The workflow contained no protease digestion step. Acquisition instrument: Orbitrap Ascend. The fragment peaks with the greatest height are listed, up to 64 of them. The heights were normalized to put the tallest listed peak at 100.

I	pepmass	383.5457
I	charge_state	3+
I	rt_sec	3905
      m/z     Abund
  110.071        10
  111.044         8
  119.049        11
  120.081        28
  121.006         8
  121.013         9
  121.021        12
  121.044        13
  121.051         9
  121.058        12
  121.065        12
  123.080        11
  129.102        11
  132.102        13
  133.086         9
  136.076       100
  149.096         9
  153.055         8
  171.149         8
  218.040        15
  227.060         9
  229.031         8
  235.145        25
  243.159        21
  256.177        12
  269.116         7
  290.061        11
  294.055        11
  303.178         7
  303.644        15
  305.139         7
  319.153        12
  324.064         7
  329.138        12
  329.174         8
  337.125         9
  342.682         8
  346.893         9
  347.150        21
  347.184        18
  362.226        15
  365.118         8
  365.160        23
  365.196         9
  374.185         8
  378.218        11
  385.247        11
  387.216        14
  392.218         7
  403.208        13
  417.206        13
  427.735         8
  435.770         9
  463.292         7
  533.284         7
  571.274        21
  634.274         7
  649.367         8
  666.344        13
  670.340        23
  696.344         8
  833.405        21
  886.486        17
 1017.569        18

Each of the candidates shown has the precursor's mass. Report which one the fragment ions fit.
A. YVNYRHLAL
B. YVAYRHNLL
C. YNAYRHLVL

A, sequence YVNYRHLAL. For the b and y ions, the match counts are 5 for A, 2 for B and 1 for C.

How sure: 0.95
Fragment ions: [(110.071, "imm H"), (132.102, "y1"), (136.076, "imm Y"), (235.145, "a2"), (417.206, "b6^2"), (533.284, "internal VNYR"), (571.274, "internal NYRH"), (696.344, "b5"), (833.405, "b6"), (886.486, "y7")]